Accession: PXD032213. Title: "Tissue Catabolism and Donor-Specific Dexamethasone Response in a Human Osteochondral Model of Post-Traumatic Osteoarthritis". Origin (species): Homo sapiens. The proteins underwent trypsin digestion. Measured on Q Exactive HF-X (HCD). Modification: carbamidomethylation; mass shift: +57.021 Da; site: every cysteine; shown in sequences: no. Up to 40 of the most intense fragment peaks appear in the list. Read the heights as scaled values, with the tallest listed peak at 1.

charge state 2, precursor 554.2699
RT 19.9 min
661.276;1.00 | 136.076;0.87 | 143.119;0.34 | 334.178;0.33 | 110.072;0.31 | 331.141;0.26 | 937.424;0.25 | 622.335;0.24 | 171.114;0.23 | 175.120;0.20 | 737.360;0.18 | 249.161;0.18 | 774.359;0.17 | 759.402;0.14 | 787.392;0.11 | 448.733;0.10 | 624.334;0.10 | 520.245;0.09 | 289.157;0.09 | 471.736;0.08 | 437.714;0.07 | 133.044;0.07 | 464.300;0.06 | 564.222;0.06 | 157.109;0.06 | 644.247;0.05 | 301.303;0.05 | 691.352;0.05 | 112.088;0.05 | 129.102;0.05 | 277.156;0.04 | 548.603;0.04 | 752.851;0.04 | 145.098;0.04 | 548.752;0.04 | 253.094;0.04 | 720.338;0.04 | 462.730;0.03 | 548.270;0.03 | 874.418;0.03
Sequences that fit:
- AVYLPNCDR, probability 99%
Mods: only the fixed ones
Formula: C47H74N14O15S
Monoisotopic mass: 1106.5179 Da
Cleavages seen: 5 of 8
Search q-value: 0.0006
Measured neutral mass: 1106.525 Da
Order not fixed by the main ion series: A1-V2, N6-D8
Labelled peaks:
112.09  immonium R-NH3
133.04  immonium C(cam)
136.08  immonium Y
143.12  a2
157.11  y1-H2O
171.11  b2
175.12  y1
249.16  internal-YL-CO
277.16  internal-YL
331.14  y5^2
334.18  b3
564.22  y4
644.25  y5-NH3
661.28  y5
774.36  y6
937.42  y7